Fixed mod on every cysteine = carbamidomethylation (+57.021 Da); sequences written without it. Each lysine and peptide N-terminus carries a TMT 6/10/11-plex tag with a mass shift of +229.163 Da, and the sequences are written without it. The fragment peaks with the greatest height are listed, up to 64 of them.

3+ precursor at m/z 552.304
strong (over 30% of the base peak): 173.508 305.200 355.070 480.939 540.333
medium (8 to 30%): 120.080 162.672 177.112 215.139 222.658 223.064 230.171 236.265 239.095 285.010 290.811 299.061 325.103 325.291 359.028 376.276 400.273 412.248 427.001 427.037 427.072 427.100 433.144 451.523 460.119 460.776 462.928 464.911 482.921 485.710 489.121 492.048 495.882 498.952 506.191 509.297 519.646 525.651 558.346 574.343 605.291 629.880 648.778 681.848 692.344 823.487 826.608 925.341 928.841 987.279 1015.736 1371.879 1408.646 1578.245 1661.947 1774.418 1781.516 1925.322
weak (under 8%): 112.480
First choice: GLAS[Phospho]PPPGGALRPR, fairly confident
Chemical formula: C67[13C]4H121N21[15N]O21P
Explained intensity: 13%
Bond coverage: 4 of 13
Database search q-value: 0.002
Organism: Homo sapiens
Observed mass: 1653.890 Da
Annotation: 540.333 [b(4)-H3PO4]; 519.646 [prec-H3PO4^3]; 823.487 [y(8)]; 460.776 [y(9)^2]; 230.171 [cleaved tag]; 400.273 [b(2)]; 509.297 [y(10)^2]; 412.248 [y(8)^2]

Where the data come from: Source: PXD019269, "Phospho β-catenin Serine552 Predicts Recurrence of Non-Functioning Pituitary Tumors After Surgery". The specimen is from Homo sapiens. Experimental condition: material: pituitary tumour tissue; clinical group: non-functioning pituitary tumour; extract: TiO2 phosphopeptide enrichment; tmt channels: non-invasive/non-recurrent (126), invasive (127, 129), recurrent (130); fraction: bRPLC fraction 4. The proteins underwent trypsin digestion. Precursors were fragmented using HCD; instrument: LTQ Orbitrap.